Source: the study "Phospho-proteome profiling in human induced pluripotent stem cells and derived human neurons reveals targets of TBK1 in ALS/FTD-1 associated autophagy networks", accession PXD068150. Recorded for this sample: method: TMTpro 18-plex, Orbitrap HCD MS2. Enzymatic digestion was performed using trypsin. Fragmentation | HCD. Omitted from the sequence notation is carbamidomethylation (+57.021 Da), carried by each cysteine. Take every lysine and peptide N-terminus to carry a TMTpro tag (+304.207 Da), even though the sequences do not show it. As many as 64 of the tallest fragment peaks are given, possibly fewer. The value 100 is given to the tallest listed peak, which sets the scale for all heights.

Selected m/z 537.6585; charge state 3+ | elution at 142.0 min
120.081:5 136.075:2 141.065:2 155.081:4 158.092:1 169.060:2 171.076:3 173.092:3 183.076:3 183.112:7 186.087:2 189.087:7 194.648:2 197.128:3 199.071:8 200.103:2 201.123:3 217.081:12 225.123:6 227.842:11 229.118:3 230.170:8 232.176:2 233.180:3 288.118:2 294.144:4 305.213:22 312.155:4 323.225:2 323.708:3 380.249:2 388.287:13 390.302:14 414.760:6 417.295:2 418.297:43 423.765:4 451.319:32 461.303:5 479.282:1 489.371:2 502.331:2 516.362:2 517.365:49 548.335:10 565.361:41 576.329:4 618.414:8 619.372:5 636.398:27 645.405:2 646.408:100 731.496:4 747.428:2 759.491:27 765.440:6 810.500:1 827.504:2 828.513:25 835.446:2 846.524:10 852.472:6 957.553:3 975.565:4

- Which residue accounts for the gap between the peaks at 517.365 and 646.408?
  Between the peaks lies a gap of 129.043, matching glutamate (E), for which the residue mass is 129.043.

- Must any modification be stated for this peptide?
  No, there is none to report.

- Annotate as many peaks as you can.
  y1 (451.319), y2 (565.361), y3 (636.398), y4 (765.440), y5 (852.472), b1 (418.297), b2 (517.365), b3 (646.408), b4 (759.491), b5 (846.524), b6 (975.565), y2-NH3 (548.335), y3-NH3 (619.372), y4-H2O (747.428), y5-NH3 (835.446), b5-H2O (828.513), b6-H2O (957.553), a1 (390.302), a2 (489.371), a3 (618.414), a4 (731.496), internal-AN-CO (158.092), internal-LS-H2O (183.112), internal-AN (186.087), internal-SE-CO (189.087), internal-SE-H2O (199.071), internal-LS (201.123), internal-SE (217.081), internal-VE (229.118), internal-SEA (288.118), intact tag (305.213)

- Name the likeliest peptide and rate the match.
  IVELSEANK - confident